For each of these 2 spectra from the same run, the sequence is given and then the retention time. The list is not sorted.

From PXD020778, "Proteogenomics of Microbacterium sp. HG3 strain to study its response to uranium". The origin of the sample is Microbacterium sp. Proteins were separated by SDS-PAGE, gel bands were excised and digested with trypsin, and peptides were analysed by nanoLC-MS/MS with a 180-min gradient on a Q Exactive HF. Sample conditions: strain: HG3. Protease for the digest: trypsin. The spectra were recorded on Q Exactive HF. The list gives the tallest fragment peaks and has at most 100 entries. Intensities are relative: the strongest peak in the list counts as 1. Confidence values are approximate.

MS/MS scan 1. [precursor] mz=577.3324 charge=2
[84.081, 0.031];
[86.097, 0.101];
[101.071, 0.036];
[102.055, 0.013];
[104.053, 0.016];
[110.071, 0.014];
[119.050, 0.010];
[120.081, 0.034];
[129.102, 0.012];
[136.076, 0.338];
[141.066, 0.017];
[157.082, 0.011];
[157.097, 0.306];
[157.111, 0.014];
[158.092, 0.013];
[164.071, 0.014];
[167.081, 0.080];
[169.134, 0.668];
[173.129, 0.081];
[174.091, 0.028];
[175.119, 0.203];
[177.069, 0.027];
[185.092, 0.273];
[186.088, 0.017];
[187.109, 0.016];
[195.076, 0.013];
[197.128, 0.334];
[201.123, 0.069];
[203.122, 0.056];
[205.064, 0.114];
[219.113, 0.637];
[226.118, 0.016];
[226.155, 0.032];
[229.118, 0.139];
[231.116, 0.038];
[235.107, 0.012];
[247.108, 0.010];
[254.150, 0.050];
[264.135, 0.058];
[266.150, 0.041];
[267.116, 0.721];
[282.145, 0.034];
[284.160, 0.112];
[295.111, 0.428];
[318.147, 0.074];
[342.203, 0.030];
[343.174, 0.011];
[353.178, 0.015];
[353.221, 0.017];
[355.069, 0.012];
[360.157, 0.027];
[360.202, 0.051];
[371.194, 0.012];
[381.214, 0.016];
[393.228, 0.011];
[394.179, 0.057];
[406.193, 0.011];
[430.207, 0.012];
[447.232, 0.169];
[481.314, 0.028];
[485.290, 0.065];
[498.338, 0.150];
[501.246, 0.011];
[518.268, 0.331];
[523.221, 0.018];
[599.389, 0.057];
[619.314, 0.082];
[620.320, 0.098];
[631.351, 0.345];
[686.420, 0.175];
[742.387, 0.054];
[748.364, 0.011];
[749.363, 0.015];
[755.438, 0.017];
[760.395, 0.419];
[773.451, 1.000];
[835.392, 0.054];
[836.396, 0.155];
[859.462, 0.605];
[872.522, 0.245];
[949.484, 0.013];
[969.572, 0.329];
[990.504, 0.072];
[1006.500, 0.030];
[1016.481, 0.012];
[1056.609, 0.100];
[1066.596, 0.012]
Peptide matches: {"PSPVSSTPILR": 0.99}
Peak annotations: imm(L/I) = 86.097; a2 = 157.097; y1-NH3 = 158.092; b2-H2O = 167.081; y1 = 175.119; b2 = 185.092; a3 = 254.150; b3-H2O = 264.135; int. SPV-H2O = 266.150; b3 = 282.145; int. SPV = 284.160; a4 = 353.221; int. SPVS = 371.194; b4 = 381.214; y4-NH3 = 481.314; y9++ = 485.290; y4 = 498.338; y5 = 599.389; y6 = 686.420; y7-H2O = 755.438; y7 = 773.451; y8 = 872.522; y9 = 969.572; y10 = 1056.609
RT (min): 35.8

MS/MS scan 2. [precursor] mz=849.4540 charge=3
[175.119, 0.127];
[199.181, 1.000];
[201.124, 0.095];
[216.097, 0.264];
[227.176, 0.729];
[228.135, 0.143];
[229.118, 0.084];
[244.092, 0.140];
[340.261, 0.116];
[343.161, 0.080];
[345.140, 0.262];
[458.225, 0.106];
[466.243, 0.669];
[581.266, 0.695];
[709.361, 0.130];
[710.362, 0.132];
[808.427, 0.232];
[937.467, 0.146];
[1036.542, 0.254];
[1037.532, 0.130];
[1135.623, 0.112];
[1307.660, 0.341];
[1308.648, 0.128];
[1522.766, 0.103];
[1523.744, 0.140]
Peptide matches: {"LILTNEVAGLGSAGDVVEVKN[+0.9840]GYAR": 0.98}
Peak annotations: y1 = 175.119; a2 = 199.181; int. EV-CO = 201.124; int. TN = 216.097; b2 = 227.176; int. VAG = 228.135; int. EV = 229.118; int. NE = 244.092; b3 = 340.261; int. NEV = 343.161; int. TNE = 345.140; int. LTNE = 458.225; y4 = 466.243; y5 = 581.266; y6 = 709.361; y7 = 808.427; y8 = 937.467; y9 = 1036.542; y10 = 1135.623; y12 = 1307.660; y15 = 1522.766
RT (min): 76.6